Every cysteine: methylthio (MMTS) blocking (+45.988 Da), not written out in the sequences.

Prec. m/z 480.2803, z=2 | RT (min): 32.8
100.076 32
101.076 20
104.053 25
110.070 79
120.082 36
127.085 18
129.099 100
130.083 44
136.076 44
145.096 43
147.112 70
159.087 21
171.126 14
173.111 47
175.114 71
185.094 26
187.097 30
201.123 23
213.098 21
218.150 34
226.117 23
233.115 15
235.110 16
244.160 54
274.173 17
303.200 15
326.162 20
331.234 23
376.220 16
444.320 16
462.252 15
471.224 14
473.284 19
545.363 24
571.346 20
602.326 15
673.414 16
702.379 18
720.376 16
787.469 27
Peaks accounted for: y1 at 147.112 | y2 at 218.150 | y3 at 331.234 | y4 at 444.320 | y5 at 545.363 | y6 at 673.414 | y7 at 787.469 | y2-NH3 at 201.123 | a2 at 145.096
Rank 1: ATNQTLLAK, 99%
Modifications: none | Chemical formula: C41H74N12O14 | Mass error: +1.4 ppm | Explained intensity: 23% | Cleavages seen: 7 of 8 | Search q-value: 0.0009 | Observed mass: 958.546 Da | Order not shown by the fragments: A1-T2

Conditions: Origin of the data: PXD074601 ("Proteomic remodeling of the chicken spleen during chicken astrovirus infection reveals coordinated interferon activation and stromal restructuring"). The specimen is from Gallus gallus. Sample details: strain: specific-pathogen-free White Leghorn; material: spleen; time: 4 days post-infection. Enzymatic digestion was performed using trypsin. Spectra were acquired on Q Exactive.